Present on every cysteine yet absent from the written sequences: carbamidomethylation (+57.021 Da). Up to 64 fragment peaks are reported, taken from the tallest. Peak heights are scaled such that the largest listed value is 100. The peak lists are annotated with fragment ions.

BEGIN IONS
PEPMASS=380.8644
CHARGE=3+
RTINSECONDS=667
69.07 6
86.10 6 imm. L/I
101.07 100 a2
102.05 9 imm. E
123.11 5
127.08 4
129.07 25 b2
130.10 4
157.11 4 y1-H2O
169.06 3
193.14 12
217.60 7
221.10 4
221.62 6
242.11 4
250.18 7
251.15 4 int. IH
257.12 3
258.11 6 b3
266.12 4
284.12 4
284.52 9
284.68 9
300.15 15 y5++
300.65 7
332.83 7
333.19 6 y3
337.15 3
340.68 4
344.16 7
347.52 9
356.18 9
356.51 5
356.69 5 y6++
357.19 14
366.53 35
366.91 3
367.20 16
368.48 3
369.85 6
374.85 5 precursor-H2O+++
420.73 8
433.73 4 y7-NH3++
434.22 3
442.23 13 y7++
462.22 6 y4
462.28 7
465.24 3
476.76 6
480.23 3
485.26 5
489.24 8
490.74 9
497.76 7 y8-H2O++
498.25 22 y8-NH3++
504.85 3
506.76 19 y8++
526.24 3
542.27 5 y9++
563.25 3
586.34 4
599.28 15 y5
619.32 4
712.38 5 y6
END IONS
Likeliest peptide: GAEK(carb)IHEGTR (prob. 90%)
Monoisotopic mass: 1139.5683 Da | Matched intensity: 49% | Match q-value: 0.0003 | Neutral mass: 1139.571 Da

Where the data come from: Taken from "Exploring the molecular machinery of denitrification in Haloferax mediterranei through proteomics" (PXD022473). The sample is from Haloferax mediterranei ATCC 33500. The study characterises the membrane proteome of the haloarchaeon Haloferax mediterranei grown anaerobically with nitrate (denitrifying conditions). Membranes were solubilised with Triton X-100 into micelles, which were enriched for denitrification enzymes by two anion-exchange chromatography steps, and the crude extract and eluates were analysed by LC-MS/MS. The sample: strain: R-4 (ATCC 33500); material: membrane fraction (detergent micelles); genotype: wild type; treatment: anaerobic with 50 mM nitrate (denitrifying); time: 6 days anaerobic incubation; medium: 20% salt water with 0.5% yeast extract; extract: Triton X-100 solubilised membrane proteins; method: reversed-phase peptide LC, positive ESI QTOF, Auto MS/MS. Proteolysis was carried out with trypsin. MS2 fragmentation method: CID.